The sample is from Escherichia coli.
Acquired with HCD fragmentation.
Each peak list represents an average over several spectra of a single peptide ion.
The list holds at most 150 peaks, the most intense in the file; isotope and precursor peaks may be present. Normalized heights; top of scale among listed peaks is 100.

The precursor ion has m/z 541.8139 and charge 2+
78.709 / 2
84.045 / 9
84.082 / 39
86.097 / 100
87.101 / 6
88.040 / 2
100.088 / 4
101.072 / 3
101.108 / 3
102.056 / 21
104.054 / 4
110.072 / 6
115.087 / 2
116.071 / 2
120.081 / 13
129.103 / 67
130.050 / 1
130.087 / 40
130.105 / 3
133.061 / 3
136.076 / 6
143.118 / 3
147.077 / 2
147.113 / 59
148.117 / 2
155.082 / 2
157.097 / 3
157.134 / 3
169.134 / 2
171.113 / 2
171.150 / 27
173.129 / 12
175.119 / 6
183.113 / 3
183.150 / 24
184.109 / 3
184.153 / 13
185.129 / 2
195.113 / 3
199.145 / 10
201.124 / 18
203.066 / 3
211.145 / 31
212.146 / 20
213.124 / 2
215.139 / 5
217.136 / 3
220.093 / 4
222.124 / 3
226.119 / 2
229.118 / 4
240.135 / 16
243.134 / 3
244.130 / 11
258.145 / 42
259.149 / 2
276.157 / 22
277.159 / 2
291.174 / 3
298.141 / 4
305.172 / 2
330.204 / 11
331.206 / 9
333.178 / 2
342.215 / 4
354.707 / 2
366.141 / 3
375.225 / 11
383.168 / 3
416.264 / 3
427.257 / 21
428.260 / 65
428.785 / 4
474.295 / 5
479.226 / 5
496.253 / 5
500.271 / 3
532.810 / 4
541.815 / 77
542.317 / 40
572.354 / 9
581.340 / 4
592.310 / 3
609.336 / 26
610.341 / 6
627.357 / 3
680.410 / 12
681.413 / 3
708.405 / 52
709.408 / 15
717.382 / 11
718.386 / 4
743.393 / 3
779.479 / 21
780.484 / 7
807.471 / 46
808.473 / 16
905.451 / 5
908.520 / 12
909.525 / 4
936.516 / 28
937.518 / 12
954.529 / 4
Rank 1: Q[-17.0265]DRLIVVEK (very strong)
Modifications: cyclisation to pyroglutamate on Q1; Elemental formula: C48H83N13O15; Source protein: Large ribosomal subunit protein uL4 (rplD, P60723); Position in protein: 115-123; Taxon: Escherichia coli
Assigned peaks: 84.045 = a1, 84.082 = K-NH3 immonium, 86.097 = L/I immonium, 87.101 = L/I immonium iso1, 88.040 = D immonium, 101.108 = K immonium, 102.056 = E immonium, 129.103 = y1-H2O, 130.087 = y1-NH3, 130.105 = y1-H2O iso1, 147.113 = y1, 148.117 = y1 iso1, 171.150 = VV-CO internal, 199.145 = VV internal, 201.124 = VE-CO internal, 229.118 = VE internal, 258.145 = y2-H2O, 259.149 = y2-H2O iso1, 276.157 = y2, 277.159 = y2 iso1, 305.172 = b5(2+), 354.707 = b6(2+), 366.141 = b3-NH3, 375.225 = y3, 383.168 = b3, 428.785 = y7(2+), 474.295 = y4, 479.226 = b4-NH3, 496.253 = b4, 532.810 = parent-H2O(2+), 541.815 = parent(2+), 542.317 = parent(2+) iso1, 581.340 = a5, 592.310 = b5-NH3, 609.336 = b5, 610.341 = b5 iso1, 680.410 = a6, 681.413 = a6 iso1, 708.405 = b6, 709.408 = b6 iso1, 779.479 = a7, 780.484 = a7 iso1, 807.471 = b7, 808.473 = b7 iso1, 908.520 = a8, 909.525 = a8 iso1, 936.516 = b8, 937.518 = b8 iso1